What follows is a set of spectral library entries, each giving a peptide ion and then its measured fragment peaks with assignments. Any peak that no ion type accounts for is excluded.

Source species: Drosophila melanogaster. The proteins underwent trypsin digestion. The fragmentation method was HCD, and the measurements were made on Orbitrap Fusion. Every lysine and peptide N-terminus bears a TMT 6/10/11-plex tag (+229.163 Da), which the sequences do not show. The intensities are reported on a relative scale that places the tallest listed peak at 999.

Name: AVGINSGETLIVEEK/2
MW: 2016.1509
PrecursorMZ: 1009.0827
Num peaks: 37
230.17 999 cleaved tag
273.21 250 a1
301.21 626 b1
372.28 195 a2
376.28 489 y1
400.28 410 b2
457.30 552 b3
505.32 377 y2
542.39 205 a4
570.38 276 b4
616.35 49 y3-H2O
634.36 378 y3
656.43 48 a5
684.42 270 b5
733.43 447 y4
743.46 49 a6
771.46 135 b6
828.48 72 b7
846.51 246 y5
929.53 69 a8
957.52 232 b8
959.60 118 y6
1000.08 71 precursor-H2O^2
1000.57 124 precursor-NH3^2
1040.56 70 b9-H2O
1058.57 286 b9
1060.64 149 y7
1143.66 57 a10
1153.64 69 b10-H2O
1171.65 280 b10
1246.71 106 y9
1284.74 209 b11
1333.74 100 y10
1383.80 87 b12
1447.78 109 y11
1512.85 56 b13
1617.89 81 y13
Match confidence: almost certain

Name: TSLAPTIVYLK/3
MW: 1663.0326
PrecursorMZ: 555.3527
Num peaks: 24
136.08 347 imm Y
171.11 50 int PT-CO
181.10 138 int PT-H2O
199.11 41 int PT
230.17 229 cleaved tag
331.22 44 b1
376.28 904 y1
418.25 108 b2
489.36 702 y2
503.34 73 a3
531.33 345 b3
574.38 56 a4
602.37 999 b4
652.42 673 y3
751.49 227 y4
772.48 61 a6
782.46 406 b6-H2O
800.47 479 b6
885.56 59 a7
895.55 44 b7-H2O
896.55 44 b7-H2O M+1
913.56 180 b7
1012.62 57 b8
1013.63 62 b8 M+1
Match confidence: almost certain

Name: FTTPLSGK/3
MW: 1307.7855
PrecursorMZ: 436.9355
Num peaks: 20
183.15 109 int PL-CO
211.14 27 int PL
230.17 337 cleaved tag
349.24 89 a1
376.28 184 y1
377.24 229 b1
433.30 478 y2
450.29 65 a2
460.28 153 b2-H2O
478.29 399 b2
502.32 40 y3-H2O
520.33 999 y3
551.34 216 a3
561.32 565 b3-H2O
579.33 890 b3
615.40 53 y4-H2O
633.41 136 y4
730.47 20 y5
761.48 29 a5
789.47 25 b5
Match confidence: almost certain

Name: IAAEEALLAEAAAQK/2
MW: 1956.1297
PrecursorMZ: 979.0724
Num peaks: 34
230.17 999 cleaved tag
272.12 40 int AAE
315.26 326 a1
343.25 451 b1
376.28 371 y1
386.30 56 a2
414.29 415 b2
457.33 52 a3
485.33 276 b3
487.31 54 y2-NH3
504.33 306 y2
575.37 335 y3
586.38 92 a4
614.37 359 b4
646.41 253 y4
715.42 112 a5
717.45 296 y5
743.41 518 b5
786.46 68 a6
814.45 702 b6
846.49 200 y6
899.54 65 a7
917.53 322 y7
927.54 576 b7
1030.61 205 y8
1040.62 299 b8
1111.66 153 b9
1143.69 99 y9
1214.73 81 y10
1240.70 124 b10
1311.74 69 b11
1343.78 48 y11
1382.77 45 b12
1614.89 41 y14
Match confidence: almost certain

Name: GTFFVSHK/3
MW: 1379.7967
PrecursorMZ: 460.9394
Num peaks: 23
120.08 799 imm F
197.10 40 int SH-CO
225.10 91 int SH
230.17 513 cleaved tag
257.17 309 y2^2
287.19 45 b1
300.69 97 y3^2
360.24 76 a2
376.28 853 y1
388.24 358 b2
507.31 329 a3
513.33 321 y2
517.30 50 b3-H2O
535.31 999 b3
582.36 60 y3-H2O
600.37 454 y3
654.38 392 a4
682.38 686 b4
699.43 74 y4
753.45 62 a5
781.44 113 b5
850.47 39 b6-H2O
868.48 60 b6
Match confidence: almost certain